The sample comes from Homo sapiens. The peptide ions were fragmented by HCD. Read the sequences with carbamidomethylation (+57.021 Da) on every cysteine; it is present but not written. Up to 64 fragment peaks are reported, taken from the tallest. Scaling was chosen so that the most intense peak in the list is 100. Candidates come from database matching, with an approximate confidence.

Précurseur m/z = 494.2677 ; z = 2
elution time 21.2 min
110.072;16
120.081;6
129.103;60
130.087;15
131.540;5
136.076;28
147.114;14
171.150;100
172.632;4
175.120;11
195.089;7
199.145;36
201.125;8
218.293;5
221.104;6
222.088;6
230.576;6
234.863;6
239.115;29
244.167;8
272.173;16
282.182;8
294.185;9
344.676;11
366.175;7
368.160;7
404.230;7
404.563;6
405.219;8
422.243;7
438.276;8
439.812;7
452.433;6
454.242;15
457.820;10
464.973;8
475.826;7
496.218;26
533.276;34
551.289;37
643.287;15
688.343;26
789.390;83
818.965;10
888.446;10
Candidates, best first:
* VVTHEQFK [99%]
Calculated monoisotopic mass: 986.5185 Da; Intensity explained: 74%; Bond coverage: 7 of 7; Species: Homo sapiens; Measured neutral mass: 986.521 Da
Marked peaks:
| m/z | ion |
|---|---|
| 147.11 | y1+ |
| 294.19 | y2+ |
| 422.24 | y3+ |
| 551.29 | y4+ |
| 688.34 | y5+ |
| 344.68 | y5++ |
| 789.39 | y6+ |
| 888.45 | y7+ |
| 199.15 | b2+ |
| 129.10 | y1-H2O+ |
| 130.09 | y1-NH3+ |
| 404.23 | y3-H2O+ |
| 405.22 | y3-NH3+ |
| 533.28 | y4-H2O+ |
| 282.18 | b3-H2O+ |
| 171.15 | a2+ |
| 201.13 | internal-VT |
| 221.10 | internal-TH-H2O |
| 239.12 | internal-TH |
| 368.16 | internal-THE |
| 496.22 | internal-THEQ |
| 110.07 | immonium H |
| 120.08 | immonium F |